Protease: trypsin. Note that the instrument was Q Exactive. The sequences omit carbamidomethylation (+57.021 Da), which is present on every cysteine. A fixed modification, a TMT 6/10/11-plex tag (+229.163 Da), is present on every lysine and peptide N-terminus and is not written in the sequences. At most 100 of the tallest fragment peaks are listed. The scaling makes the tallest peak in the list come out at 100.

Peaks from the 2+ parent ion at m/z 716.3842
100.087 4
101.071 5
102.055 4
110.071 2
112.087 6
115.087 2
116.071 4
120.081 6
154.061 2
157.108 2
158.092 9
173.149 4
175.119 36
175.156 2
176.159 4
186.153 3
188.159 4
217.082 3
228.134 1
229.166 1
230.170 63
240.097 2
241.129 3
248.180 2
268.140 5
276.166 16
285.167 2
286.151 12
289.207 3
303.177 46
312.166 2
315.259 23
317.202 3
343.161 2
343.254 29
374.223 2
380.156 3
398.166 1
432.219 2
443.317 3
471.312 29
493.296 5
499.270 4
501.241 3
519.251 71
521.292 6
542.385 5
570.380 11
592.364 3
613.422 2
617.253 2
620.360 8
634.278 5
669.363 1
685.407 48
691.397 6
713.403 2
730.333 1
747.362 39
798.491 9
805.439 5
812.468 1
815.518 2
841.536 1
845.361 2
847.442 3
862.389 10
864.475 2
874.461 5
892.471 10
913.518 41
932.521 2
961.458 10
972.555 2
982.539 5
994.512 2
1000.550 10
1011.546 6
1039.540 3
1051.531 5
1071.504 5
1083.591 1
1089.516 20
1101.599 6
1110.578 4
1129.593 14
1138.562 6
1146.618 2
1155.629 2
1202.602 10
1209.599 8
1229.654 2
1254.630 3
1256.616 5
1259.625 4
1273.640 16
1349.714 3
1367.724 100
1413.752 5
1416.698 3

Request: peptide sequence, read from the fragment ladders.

With a charge of 2+, the precursor at m/z 716.3842 amounts to 1430.754 Da as a neutral molecule.

y-ion series, C-terminus onward, starting at 19.018 (water plus a proton):
y1 175.119: +156.101 = R
y2 303.177: +128.058 = Q
y3 432.219: +129.042 = E
y4 519.251: +87.032 = S
y5 634.278: +115.027 = D
y6 747.362: +113.084 = L/I
y7 862.389: +115.027 = D
y8 961.458: +99.069 = V
y9 1089.516: +128.058 = Q
Subtracting the last y ion from MH+: 342.25 = L/I with the terminal +229.16

b ions in order from the N-terminus, measured from a proton (1.007):
b1 343.254: +342.247 = L/I with the terminal +229.16
b2 471.312: +128.058 = Q
b3 570.380: +99.068 = V
b4 685.407: +115.027 = D
b5 798.491: +113.084 = L/I
b6 913.518: +115.027 = D
b7 1000.550: +87.032 = S
b8 1129.593: +129.043 = E
The gap from the last b ion to the whole peptide (MH+, less water) is 284.16, which corresponds to possibly Q + R (order not shown)

The matching sequence is IQVDLDSEQR, which has a calculated mass of 1430.757 Da. Telling L from I takes more than these masses.

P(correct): 0.99
Fragment assignments:
- 101.071: imm(Q)
- 102.055: imm(E)
- 112.087: imm(R-NH3)
- 157.108: y1-H2O
- 158.092: y1-NH3
- 175.119: y1
- 217.082: int. SE
- 228.134: int. QV
- 230.170: whole tag
- 285.167: y2-H2O
- 286.151: y2-NH3
- 303.177: y2
- 315.259: a1
- 343.161: int. QVD
- 343.254: b1
- 432.219: y3
- 443.317: a2
- 471.312: b2
- 501.241: y4-H2O
- 519.251: y4
- 542.385: a3
- 570.380: b3
- 617.253: y5-NH3
- 634.278: y5
- 685.407: b4
- 730.333: y6-NH3
- 747.362: y6
- 798.491: b5
- 845.361: y7-NH3
- 862.389: y7
- 913.518: b6
- 961.458: y8
- 972.555: a7
- 982.539: b7-H2O
- 1000.550: b7
- 1071.504: y9-H2O
- 1089.516: y9
- 1101.599: a8
- 1129.593: b8